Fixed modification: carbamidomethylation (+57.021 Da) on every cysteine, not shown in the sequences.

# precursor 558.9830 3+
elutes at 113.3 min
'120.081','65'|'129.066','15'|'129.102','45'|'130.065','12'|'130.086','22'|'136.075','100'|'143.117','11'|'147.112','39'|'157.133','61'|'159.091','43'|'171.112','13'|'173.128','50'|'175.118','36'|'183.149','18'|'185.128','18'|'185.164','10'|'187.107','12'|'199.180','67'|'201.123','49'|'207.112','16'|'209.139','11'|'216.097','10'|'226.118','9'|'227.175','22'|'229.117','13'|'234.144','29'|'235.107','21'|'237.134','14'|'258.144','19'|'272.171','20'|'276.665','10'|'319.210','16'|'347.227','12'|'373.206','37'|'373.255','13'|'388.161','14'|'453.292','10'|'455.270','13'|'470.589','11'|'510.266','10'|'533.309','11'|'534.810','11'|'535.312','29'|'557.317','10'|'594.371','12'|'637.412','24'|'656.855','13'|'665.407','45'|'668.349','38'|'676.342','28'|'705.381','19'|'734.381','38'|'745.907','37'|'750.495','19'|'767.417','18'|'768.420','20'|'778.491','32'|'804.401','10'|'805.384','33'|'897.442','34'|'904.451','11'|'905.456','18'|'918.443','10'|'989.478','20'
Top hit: ALNRPILYSNWLSK, high, 99%
Modifications: none
Explained intensity: 42%
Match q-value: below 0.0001
From protein: Cytoplasmic dynein 1 heavy chain 1 (DYNC1H1, A0A671V6I0)
Location: 2862-2875
Neutral mass: 1673.927 Da
Order not fixed by the main ion series: A1-L2, N3-R4, S9-N10
Fragment matches:
  129.102 y(1)-18
  130.086 y(1)-17
  136.075 Y immonium
  147.112 y(1)
  157.133 a(2)
  159.091 W immonium
  185.128 b(2)
  234.144 y(2)
  276.665 b(5)^2+
  347.227 y(3)
  388.161 int SNW
  455.270 b(4)
  533.309 y(4)
  637.412 a(6)
  665.407 b(6)
  734.381 y(6)
  745.907 y(12)^2+
  750.495 a(7)
  778.491 b(7)
  897.442 y(7)
Probable second peptide in the scan: LLSLGAQANFFHPEK, charge 3, m/z 557.97; its peaks: b(2) 227.175, y(3) 373.206, y(4) 510.266, y(6) 804.401, y(7) 918.443, y(8) 989.478

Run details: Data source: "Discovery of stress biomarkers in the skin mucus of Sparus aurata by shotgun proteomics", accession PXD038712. The analysed material came from Sparus aurata. Conditions of this sample: material: skin mucus; treatment: hypoxia. Digestion was done with trypsin. MS/MS acquired on Q Exactive.